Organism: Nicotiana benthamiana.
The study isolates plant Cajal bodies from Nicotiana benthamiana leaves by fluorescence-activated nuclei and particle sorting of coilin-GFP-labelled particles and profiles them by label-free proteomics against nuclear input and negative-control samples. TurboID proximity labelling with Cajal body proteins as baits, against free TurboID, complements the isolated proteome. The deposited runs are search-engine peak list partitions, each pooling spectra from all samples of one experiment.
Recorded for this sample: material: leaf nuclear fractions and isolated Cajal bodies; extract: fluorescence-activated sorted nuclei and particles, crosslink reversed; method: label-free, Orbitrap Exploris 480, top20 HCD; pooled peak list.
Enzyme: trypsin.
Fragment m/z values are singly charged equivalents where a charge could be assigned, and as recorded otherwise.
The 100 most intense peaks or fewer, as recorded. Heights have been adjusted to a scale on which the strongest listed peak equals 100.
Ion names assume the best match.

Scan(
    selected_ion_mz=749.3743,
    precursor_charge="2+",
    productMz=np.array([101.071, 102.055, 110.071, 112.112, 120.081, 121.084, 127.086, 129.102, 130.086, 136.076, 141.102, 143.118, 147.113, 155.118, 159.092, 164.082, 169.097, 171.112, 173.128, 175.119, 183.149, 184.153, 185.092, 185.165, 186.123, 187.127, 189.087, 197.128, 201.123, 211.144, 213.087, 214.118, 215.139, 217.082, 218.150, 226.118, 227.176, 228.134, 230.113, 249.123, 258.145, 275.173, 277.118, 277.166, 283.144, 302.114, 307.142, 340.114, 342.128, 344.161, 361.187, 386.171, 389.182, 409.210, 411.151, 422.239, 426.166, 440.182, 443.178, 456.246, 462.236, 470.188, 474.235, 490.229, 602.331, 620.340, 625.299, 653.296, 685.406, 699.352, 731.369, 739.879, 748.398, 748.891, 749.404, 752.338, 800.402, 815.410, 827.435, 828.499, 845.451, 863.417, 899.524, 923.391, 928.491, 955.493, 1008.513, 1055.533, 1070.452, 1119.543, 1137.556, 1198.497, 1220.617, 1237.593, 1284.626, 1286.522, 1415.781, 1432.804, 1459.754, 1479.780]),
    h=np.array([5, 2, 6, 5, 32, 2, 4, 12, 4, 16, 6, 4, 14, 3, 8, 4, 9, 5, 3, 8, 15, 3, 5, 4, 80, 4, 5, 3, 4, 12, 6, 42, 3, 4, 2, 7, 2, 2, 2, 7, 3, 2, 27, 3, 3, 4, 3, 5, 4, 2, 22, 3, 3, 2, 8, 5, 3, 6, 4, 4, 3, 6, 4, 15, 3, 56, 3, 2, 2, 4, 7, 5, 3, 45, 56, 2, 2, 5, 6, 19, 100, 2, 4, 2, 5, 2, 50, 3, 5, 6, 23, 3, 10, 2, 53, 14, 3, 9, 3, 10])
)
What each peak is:
147.113,y1
275.173,y2
422.239,y3
620.340,y5
845.451,y7
1008.513,y8
1137.556,y9
1284.626,y10
214.118,b2
361.187,b3
490.229,b4
653.296,b5
129.102,y1-H2O
130.086,y1-NH3
258.145,y2-NH3
602.331,y5-H2O
731.369,y6-NH3
827.435,y7-H2O
1119.543,y9-H2O
344.161,b3-NH3
186.123,a2
462.236,a4
625.299,a5
226.118,int. PQ
249.123,int. TF
277.118,int. FE
389.182,int. YPQ
440.182,int. FEY
474.235,int. QPTF
101.071,imm(Q)
102.055,imm(E)
120.081,imm(F)
136.076,imm(Y)
121.084,imm(F) iso1
187.127,a2 iso1
Proposed sequence: NVFEYPQPTFQK
Confidence: 99%
Monoisotopic mass: 1496.7300 Da | Bond coverage: 8 of 11 | Observed mass: 1496.734 Da